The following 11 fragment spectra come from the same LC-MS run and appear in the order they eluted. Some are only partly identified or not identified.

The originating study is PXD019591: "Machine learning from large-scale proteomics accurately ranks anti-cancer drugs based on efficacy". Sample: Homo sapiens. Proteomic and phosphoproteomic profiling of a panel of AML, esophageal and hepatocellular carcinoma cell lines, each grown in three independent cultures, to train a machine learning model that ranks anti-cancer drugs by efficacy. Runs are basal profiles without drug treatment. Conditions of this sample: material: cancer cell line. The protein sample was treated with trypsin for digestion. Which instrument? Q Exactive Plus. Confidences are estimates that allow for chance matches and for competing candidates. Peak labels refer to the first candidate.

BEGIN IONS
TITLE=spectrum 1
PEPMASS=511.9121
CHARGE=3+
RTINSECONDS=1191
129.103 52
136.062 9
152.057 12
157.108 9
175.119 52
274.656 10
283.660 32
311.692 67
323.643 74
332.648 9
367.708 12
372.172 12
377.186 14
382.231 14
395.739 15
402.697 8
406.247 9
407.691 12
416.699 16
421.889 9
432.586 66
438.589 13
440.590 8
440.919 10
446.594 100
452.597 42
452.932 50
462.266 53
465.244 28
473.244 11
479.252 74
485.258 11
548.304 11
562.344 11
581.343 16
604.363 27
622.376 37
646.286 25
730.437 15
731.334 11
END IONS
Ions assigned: nothing assigned
Possible peptides: unassigned

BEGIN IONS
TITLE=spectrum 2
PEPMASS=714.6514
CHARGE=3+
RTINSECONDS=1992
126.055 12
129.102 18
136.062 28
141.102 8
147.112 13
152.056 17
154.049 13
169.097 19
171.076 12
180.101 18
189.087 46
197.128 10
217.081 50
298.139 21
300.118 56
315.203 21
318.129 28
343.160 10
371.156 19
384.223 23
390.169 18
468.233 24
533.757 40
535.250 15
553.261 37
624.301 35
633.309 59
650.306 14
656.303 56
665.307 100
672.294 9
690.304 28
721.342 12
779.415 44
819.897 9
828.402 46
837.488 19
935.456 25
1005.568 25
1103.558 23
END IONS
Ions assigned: y1-H2O 129.10, y1 147.11, a2 189.09, b2 217.08, internal-PAE 298.14, b3-H2O 300.12, y3 315.20, b3 318.13, b4-H2O 371.16, y4-H3PO4 384.22, y8²⁺ 468.23, y16-H3PO4²⁺ 828.40, y8-H3PO4 837.49, y8 935.46, y10-H3PO4 1005.57
Possible peptides:
* SETAPAETAT[Phospho]PAPVEKS[Phospho]PAK - 0.70
* SETAPAET[Phospho]ATPAPVEKS[Phospho]PAK - 0.15
Positional isomers that this scan does not fully resolve.

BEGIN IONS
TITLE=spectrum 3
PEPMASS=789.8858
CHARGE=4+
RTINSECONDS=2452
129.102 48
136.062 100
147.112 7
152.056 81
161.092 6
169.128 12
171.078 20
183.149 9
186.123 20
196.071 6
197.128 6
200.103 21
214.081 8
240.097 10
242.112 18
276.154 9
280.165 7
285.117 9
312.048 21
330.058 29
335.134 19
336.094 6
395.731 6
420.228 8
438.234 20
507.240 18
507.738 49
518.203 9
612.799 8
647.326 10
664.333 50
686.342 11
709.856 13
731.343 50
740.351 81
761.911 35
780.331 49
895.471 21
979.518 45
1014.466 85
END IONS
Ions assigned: nothing assigned
Possible peptides: unidentified

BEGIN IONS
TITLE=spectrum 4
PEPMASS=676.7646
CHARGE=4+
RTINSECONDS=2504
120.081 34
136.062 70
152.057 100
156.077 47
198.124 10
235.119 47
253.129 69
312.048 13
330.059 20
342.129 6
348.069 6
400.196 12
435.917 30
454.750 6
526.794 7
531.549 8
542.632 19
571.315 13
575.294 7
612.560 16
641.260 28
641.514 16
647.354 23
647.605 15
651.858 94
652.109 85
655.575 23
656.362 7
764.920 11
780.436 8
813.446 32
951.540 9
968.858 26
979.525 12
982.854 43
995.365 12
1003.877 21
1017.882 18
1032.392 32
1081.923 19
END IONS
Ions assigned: imm F 120.08, y1 156.08, y2-H2O 235.12, y2 253.13, y3 400.20
Possible peptides:
* TS[Phospho]VSRPC[Carbamidomethyl]SC[Carbamidomethyl]THEHDY[Phospho]EVVFPH - 0.10
* TS[Phospho]VSRPC[Carbamidomethyl]S[Phospho]C[Carbamidomethyl]THEHDYEVVFPH - 0.05
* T[Phospho]S[Phospho]VSRPC[Carbamidomethyl]SC[Carbamidomethyl]THEHDYEVVFPH - 0.05
* T[Phospho]SVSRPC[Carbamidomethyl]SC[Carbamidomethyl]THEHDY[Phospho]EVVFPH - 0.05
Positional isomers that this scan does not fully resolve.

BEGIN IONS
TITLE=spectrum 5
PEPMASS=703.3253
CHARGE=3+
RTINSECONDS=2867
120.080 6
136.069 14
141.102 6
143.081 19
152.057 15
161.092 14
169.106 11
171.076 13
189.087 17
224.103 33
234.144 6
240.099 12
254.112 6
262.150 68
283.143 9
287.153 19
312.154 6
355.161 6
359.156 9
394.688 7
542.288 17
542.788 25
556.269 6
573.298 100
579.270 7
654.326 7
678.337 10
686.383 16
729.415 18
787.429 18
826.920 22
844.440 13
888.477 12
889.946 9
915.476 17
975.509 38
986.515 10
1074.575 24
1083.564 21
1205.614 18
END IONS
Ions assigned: nothing assigned
Possible peptides: unidentified

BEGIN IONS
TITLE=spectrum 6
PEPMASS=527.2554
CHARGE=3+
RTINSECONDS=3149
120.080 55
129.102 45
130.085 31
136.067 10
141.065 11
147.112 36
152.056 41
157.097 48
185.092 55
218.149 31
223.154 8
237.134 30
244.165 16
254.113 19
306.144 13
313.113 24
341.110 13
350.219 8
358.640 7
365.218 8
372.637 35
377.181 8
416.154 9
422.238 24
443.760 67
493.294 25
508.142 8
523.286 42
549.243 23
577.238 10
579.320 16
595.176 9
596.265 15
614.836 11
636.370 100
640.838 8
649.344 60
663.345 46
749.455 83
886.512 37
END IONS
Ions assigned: nothing assigned
Possible peptides: unassigned

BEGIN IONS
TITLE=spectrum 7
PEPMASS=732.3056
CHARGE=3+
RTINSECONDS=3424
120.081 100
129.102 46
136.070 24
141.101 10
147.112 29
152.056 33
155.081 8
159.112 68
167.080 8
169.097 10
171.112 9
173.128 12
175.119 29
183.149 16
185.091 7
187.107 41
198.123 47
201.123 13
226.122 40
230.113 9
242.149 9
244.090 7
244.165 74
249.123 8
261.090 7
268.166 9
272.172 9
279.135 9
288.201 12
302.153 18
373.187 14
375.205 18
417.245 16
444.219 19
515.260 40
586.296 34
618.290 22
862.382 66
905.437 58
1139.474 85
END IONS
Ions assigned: imm F 120.08, y1-H2O 129.10, y1 147.11, a2 159.11, b2-H2O 169.10, internal-VA 171.11, internal-SL-CO 173.13, b2 187.11, internal-SL 201.12, internal-LQ 242.15, internal-QD 244.09, y2 244.17, internal-EM 261.09, y3 375.21, y8-H2O²⁺ 444.22, y5 618.29, y8 905.44
Possible peptides:
* SVASNQS[Phospho]EMEFSSLQDMPK - 0.35
* SVAS[Phospho]NQSEMEFSSLQDMPK - 0.25
* SVASNQSEMEFSS[Phospho]LQDMPK - 0.20
* SVASNQSEMEFS[Phospho]SLQDMPK - 0.10
Positional isomers that this scan does not fully resolve.

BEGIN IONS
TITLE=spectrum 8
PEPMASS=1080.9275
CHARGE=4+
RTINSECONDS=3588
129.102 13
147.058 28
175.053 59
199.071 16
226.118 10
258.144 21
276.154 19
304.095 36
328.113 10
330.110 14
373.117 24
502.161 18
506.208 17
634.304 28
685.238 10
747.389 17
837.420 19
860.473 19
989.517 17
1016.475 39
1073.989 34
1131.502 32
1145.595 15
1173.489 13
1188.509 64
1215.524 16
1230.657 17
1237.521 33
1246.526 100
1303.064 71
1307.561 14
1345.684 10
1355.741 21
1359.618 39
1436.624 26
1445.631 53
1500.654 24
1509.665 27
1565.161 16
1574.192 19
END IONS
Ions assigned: nothing assigned
Possible peptides: not identified

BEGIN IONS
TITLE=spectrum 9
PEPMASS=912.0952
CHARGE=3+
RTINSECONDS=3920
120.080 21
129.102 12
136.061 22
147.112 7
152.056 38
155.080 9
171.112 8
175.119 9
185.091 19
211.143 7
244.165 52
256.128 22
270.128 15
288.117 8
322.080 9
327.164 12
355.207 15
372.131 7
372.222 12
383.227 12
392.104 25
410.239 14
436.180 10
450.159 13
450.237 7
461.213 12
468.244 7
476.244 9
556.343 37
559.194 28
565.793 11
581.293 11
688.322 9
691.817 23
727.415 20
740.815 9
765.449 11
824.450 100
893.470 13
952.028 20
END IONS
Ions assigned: nothing assigned
Possible peptides: unassigned

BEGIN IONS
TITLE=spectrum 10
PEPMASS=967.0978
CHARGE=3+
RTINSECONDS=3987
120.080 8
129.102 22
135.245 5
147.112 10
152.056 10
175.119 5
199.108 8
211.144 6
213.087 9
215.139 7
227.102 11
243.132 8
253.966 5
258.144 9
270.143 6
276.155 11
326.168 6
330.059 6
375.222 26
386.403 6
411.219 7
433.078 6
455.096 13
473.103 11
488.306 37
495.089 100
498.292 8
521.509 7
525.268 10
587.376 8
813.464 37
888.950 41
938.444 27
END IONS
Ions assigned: y1-H2O 129.10, y1 147.11, a2 215.14, b2 243.13, y2-H2O 258.14, y2 276.16, internal-PDI 326.17, y3 375.22, y4 488.31, y9-H3PO4²⁺ 498.29, b5-H3PO4 525.27, y5 587.38, y7 813.46
Possible peptides:
* LENS[Phospho]VSAPEPDISEEELS[Phospho]PEVIVEK - 0.35
* LENSVS[Phospho]APEPDISEEELS[Phospho]PEVIVEK - 0.25
* LENSVSAPEPDIS[Phospho]EEELS[Phospho]PEVIVEK - 0.25
Positional isomers that this scan does not fully resolve.

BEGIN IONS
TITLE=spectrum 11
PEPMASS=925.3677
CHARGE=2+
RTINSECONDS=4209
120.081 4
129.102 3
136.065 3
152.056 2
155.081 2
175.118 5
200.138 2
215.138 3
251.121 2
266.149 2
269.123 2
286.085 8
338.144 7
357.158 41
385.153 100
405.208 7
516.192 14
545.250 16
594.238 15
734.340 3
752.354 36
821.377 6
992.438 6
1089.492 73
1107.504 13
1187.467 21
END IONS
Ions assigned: nothing assigned
Possible peptides: not identified